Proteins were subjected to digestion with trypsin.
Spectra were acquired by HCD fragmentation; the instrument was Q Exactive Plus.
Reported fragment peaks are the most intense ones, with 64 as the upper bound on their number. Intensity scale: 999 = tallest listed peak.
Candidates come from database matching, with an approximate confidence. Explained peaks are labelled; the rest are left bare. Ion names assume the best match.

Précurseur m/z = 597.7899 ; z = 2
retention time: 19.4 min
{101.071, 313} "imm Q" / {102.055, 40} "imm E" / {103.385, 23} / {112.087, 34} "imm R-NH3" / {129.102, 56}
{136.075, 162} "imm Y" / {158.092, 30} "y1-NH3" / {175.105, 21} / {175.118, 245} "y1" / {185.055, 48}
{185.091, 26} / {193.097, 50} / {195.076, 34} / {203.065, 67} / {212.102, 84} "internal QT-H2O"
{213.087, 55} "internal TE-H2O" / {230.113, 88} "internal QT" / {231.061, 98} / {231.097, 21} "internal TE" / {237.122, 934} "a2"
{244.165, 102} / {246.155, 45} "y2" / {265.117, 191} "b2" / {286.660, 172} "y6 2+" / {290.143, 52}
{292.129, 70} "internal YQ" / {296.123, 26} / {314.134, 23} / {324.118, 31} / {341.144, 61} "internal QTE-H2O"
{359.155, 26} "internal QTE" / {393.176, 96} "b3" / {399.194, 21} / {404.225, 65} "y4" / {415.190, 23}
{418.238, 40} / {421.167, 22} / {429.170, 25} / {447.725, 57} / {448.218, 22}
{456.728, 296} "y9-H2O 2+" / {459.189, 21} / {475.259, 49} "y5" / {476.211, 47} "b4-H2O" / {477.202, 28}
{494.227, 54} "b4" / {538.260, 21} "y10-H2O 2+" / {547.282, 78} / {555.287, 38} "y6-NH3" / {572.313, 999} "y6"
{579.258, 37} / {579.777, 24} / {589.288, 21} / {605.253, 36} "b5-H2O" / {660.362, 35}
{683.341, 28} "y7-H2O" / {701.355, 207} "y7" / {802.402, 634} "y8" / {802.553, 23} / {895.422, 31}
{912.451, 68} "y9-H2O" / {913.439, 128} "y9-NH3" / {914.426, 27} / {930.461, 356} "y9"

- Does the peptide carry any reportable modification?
  No, there is none to report.

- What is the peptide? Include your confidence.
  1) TYQTEPAGTAR (prob. 0.99)

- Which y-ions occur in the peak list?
  y1, y2, y4, y5, y6, y7, y8 and y9.

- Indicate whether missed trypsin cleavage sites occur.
  Missed cleavages: none.